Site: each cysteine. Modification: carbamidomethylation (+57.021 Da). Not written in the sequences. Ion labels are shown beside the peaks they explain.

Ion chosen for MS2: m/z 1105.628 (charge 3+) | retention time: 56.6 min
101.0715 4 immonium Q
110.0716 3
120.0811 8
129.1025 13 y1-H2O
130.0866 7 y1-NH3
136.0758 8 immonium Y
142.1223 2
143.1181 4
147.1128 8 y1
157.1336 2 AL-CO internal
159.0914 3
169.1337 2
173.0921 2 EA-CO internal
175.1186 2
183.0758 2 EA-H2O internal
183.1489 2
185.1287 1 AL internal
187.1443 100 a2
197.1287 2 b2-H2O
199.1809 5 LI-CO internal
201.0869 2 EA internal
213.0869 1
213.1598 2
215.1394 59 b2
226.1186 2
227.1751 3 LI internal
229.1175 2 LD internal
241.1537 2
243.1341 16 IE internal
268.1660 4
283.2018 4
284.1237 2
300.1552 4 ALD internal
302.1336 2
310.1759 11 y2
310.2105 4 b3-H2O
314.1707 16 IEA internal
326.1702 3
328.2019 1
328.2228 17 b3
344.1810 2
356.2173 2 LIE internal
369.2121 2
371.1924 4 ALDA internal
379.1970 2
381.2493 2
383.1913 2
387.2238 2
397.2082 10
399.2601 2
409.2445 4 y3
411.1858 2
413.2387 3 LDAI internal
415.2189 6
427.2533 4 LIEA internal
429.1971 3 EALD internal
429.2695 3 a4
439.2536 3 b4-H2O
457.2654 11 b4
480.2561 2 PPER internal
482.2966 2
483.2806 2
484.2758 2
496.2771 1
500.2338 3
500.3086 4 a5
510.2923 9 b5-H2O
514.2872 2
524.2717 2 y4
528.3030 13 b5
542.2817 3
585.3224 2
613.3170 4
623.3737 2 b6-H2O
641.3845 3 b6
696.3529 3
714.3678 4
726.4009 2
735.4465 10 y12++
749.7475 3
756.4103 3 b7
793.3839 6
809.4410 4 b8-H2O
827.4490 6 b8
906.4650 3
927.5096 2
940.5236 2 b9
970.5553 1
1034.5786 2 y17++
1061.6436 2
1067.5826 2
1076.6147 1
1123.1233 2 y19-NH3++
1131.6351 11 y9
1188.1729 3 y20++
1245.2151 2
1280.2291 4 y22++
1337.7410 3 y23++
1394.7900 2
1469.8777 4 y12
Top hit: TLIEALDAIIPPERPTDKPLRLPLQDVYK (almost certain)
Formula: C152H252N38O44; Explained intensity: 76%; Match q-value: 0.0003; Precursor neutral mass: 3313.862 Da

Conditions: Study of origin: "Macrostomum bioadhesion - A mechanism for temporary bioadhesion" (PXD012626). This one is from Macrostomum lignano. Recorded for this sample: strain: DV1. Proteolysis was carried out with trypsin. Peptides were fragmented with HCD and the spectra were recorded on Q Exactive.